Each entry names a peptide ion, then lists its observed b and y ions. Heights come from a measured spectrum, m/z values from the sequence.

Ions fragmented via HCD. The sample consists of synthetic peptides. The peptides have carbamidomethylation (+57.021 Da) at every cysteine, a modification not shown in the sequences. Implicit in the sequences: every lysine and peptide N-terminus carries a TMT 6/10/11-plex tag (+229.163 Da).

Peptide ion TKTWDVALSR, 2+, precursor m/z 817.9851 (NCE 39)
175.119: 52 y1
262.151: 12 y2
331.218: 12 b1
375.235: 7 y3
446.272: 12 y4
545.341: 93 y5
545.818: 100 b5^2
595.353: 17 b6^2
630.871: 14 b7^2
660.367: 7 y6
687.413: 3 b8^2
688.476: 9 b2
789.523: 7 b3
846.447: 7 y7
947.495: 4 y8
975.603: 3 b4
1090.630: 33 b5
1189.698: 6 b6
1260.735: 5 b7
1304.752: 3 y9

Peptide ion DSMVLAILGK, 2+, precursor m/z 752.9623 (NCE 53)
345.197: 69 b1
376.276: 12 y1
432.229: 100 b2
433.297: 23 y2
546.381: 10 y3
563.270: 87 b3
659.465: 2 y4
662.338: 49 b4
730.502: 2 y5
775.422: 23 b5
846.459: 7 b6

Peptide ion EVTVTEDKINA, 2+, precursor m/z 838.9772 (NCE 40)
204.098: 2 y2
359.213: 100 b1
458.281: 45 b2
559.329: 50 b3
658.397: 23 b4
674.440: 29 y4
680.890: 15 b8^2
737.432: 4 b9^2
759.445: 12 b5
789.467: 8 y5
794.453: 4 b10^2
888.488: 8 b6
918.509: 3 y6
1003.515: 25 b7
1019.557: 10 y7
1118.625: 3 y8
1219.673: 4 y9
1318.742: 4 y10

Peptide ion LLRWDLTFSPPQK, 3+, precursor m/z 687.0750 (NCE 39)
252.671: 1 y2^2
301.197: 52 y3^2
306.723: 9 b3^2
343.254: 8 b1
349.724: 100 y4^2
376.276: 37 y1
393.240: 3 y5^2
399.763: 1 b4^2
456.338: 5 b2
457.276: 83 b5^2
504.334: 23 y2
513.819: 8 b6^2
564.342: 20 b7^2
601.387: 87 y3
612.439: 3 b3
637.877: 19 b8^2
681.393: 42 b9^2
698.440: 68 y4
729.919: 6 b10^2
785.472: 14 y5
842.475: 1 b12^2
858.985: 1 y12^2
913.546: 8 b5
932.540: 3 y6
1026.630: 2 b6
1033.588: 2 y7
1127.677: 4 b7
1146.672: 4 y8
1274.746: 4 b8
1361.778: 6 b9

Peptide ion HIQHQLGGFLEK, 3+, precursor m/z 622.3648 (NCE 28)
304.690: 2 b3^2
367.229: 5 b1
373.219: 18 b4^2
376.276: 19 y1
437.248: 100 b5^2
480.313: 11 b2
493.790: 40 b6^2
505.318: 31 y2
522.301: 22 b7^2
550.812: 24 b8^2
560.832: 4 y8^2
608.372: 25 b3
618.402: 31 y3
624.346: 26 b9^2
629.361: 9 y9^2
680.888: 8 b10^2
745.431: 26 b4
765.471: 11 y4
822.492: 17 y5
873.489: 3 b5
879.514: 58 y6
992.598: 31 y7
1120.656: 3 y8

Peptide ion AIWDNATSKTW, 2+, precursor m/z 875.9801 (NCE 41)
301.207: 100 b1
414.291: 44 b2
600.371: 6 b3
663.403: 5 y3
715.398: 24 b4
750.435: 7 y4
829.441: 10 b5
851.482: 5 y5
900.478: 5 b6
922.520: 2 y6
1001.525: 2 b7
1036.562: 4 y7
1088.557: 2 b8
1151.589: 3 y8
1337.669: 2 y9

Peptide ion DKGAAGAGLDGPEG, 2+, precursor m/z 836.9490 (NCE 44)
205.082: 18 y2
302.135: 100 y3
345.197: 80 b1
359.156: 11 y4
515.308: 57 b7^2
543.819: 79 b8^2
600.361: 8 b9^2
657.875: 29 b10^2
686.385: 8 b11^2
702.455: 16 b2
759.477: 23 b3
830.514: 23 b4
901.551: 18 b5
958.572: 22 b6
1029.609: 12 b7
1086.631: 17 b8
1199.715: 2 b9
1314.742: 5 b10

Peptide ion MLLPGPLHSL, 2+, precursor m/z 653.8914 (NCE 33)
110.071: 100 imm. H
219.134: 3 y2
356.193: 55 y3
361.211: 10 b1
469.277: 1 y4
474.295: 25 b2
544.828: 52 b8^2
566.330: 6 y5
587.379: 81 b3
588.344: 40 b9^2
623.351: 2 y6
684.432: 2 b4
720.404: 14 y7
741.453: 35 b5
833.488: 1 y8
838.506: 2 b6
951.590: 48 b7

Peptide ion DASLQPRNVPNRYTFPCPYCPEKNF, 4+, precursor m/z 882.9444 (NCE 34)
345.197: 39 b1
416.234: 13 b2
432.245: 17 y5^2
499.285: 22 b7^2
503.266: 35 b3
512.260: 9 y6^2
526.628: 13 b12^3
556.307: 13 b8^2
605.841: 30 b9^2
614.666: 9 b14^3
616.350: 26 b4
637.387: 35 y3
642.318: 9 y8^2
654.367: 22 b10^2
663.688: 9 b15^3
696.039: 4 b16^3
711.389: 9 b11^2
744.409: 48 b5
749.383: 22 b17^3
766.430: 13 y4
781.734: 9 b18^3
836.088: 13 b19^3
863.482: 100 y5
889.432: 13 b20^3
1023.513: 30 y6
1062.193: 13 y24^3
1160.048: 9 y16^2
1186.576: 9 y7
1266.604: 9 y18^2
1283.629: 22 y8
1540.713: 4 y10